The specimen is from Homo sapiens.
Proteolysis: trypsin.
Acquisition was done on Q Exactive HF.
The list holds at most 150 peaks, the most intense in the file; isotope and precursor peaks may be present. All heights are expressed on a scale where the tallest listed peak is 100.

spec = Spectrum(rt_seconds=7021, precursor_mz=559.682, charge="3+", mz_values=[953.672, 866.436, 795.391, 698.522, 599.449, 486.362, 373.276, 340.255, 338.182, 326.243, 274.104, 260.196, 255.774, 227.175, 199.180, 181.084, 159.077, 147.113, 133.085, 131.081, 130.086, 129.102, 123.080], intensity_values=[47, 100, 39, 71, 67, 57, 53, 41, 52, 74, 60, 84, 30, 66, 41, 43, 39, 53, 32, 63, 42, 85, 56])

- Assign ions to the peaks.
  147.113 [y1 +K]; 260.196 [y2 +L]; 373.276 [y3 +L]; 486.362 [y4 +L]; 599.449 [y5 +I]; 698.522 [y6 +V]; 953.672 [y9 +AAI]; 159.077 [b2 +TG]; 274.104 [b3 +D]; 795.391 [b8]; 866.436 [b9 +A]; 129.102 [y1-18]; 130.086 [y1-17]; 131.081 [a2]; 199.180 [int IL-28]; 227.175 [int IL]; 326.243 [int IVI]; 338.182 [int LSH]

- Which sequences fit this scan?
  TGDLSHLAAIVILLLK
Reliability: very high
Could also be: none found

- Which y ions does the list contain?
  y1, y2, y3, y4, y5, y6 and y9.

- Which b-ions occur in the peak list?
  b2, b3, b8 and b9.

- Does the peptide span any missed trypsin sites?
  There are none.

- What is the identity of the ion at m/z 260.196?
  Peak at m/z 260.196, assigned y2: the last 2 residues (LK), charge 1+.